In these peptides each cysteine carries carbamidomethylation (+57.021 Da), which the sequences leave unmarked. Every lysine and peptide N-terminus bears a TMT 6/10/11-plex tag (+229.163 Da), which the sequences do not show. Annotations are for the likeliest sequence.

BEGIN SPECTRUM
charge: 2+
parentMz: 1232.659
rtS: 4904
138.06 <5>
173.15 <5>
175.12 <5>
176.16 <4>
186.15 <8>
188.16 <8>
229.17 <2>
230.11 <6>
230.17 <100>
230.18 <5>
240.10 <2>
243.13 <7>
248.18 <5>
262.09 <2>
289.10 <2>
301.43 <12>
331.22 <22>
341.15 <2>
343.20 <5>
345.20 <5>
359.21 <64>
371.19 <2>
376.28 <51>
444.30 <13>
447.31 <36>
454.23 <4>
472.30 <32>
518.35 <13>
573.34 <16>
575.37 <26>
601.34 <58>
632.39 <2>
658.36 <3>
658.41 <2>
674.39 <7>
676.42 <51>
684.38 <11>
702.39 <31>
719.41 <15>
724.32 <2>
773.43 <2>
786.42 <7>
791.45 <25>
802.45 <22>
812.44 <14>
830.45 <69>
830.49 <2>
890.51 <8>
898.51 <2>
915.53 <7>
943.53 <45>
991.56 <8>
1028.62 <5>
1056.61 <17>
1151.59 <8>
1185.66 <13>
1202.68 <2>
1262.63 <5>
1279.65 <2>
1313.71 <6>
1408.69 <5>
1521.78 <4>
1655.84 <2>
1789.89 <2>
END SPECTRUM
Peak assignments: 376.28 is y1; 447.31 is y2; 518.35 is y3; 575.37 is y4; 676.42 is y5; 791.45 is y6; 890.51 is y7; 991.56 is y8; 1151.59 is y9; 1279.65 is y10; 1408.69 is y11; 1521.78 is y12; 359.21 is b1; 472.30 is b2; 601.34 is b3; 702.39 is b4; 830.45 is b5; 943.53 is b6; 1056.61 is b7; 1185.66 is b8; 1313.71 is b9; 658.41 is y5-H2O; 773.43 is y6-H2O; 1262.63 is y10-NH3; 684.38 is b4-H2O; 812.44 is b5-H2O; 1655.84 is b12-H2O; 331.22 is a1; 444.30 is a2; 573.34 is a3; 674.39 is a4; 802.45 is a5; 915.53 is a6; 1028.62 is a7; 230.11 is internal TQ; 243.13 is internal LE; 262.09 is internal CT; 289.10 is internal QC; 343.20 is internal TQL; 371.19 is internal LEQ; 230.17 is tag ion
Peptide: ELETQLLEQCTVDTGAAK
Assignment confidence: 0.99
Intensity explained: 88%

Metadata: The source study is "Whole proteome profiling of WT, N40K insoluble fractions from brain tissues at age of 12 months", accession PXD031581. The origin of the sample is Mus musculus. Conditions of this sample: run type: fraction series; material: hippocampus; time: 12 months of age; extract: RIPA-insoluble fraction (8 M urea, 2% SDS); tmt mix: wild type and N40K transgenic; fraction: 30. Proteins were subjected to digestion with trypsin. Data were collected with HCD fragmentation on Q Exactive HF.